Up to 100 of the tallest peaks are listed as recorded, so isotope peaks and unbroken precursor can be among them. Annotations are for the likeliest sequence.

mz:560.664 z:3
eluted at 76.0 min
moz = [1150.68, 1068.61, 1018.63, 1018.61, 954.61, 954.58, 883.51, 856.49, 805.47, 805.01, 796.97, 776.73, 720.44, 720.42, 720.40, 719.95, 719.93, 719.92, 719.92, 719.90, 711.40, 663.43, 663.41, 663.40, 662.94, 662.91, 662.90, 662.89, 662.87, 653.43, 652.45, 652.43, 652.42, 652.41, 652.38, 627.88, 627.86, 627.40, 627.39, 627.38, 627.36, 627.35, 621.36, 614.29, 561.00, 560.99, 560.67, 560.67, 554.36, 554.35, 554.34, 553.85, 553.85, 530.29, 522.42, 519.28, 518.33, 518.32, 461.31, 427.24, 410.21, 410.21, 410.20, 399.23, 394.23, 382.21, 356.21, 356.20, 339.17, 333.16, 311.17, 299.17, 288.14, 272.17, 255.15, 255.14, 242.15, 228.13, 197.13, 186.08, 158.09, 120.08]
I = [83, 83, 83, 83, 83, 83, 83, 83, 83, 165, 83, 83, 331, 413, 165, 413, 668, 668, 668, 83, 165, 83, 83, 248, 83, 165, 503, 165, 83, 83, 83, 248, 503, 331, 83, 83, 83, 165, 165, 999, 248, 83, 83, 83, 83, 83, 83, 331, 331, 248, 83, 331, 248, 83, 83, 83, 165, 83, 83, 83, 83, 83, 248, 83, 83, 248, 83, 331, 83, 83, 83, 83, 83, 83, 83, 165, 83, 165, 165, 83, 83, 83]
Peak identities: y11 2+ at 627.38, y13 2+ at 719.92, y6 at 652.42, y12 2+ at 662.90, b4 at 356.20, precursor 3+ at 560.67, y10 2+ at 553.85, y10 2+ isotope at 554.35, y12 2+ isotope at 663.40, y9 2+ at 518.33, y13-NH3 2+ at 711.40, immonium F at 120.08, y1-NH3 at 158.09, b3 at 242.15, y2-NH3 at 255.15, y2 at 272.17, int. LNA at 299.17, int. NAF at 333.16, b4-NH3 at 339.17, b5-NH3 at 410.21, y8 2+ at 461.31, precursor 3+ isotope at 561.00, y6 isotope at 653.43, y9-NH3 at 1018.61
Sequences that fit: {"AGLNAFANLRPAIVPR": "confident"}
Mods: none; Molecular formula: C76H126N24O19; Calculated monoisotopic mass: 1678.9631 Da; Share of listed intensity explained: 38%; Bond coverage: 8 of 15; From protein: 3-isopropylmalate dehydrogenase (CHLRE_07g325400v5, A8I7N8); Residues: 137-152; Organism: Chlamydomonas reinhardtii; Measured neutral mass: 1678.970 Da; Order taken from the database: A1-L3, L9-R10, P11-V14, P15-R16

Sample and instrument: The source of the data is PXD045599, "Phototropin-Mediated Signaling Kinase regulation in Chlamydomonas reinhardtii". Sample source (organism): Chlamydomonas reinhardtii. Protein digestion was performed with trypsin. The instrument in this experiment was TripleTOF 5600.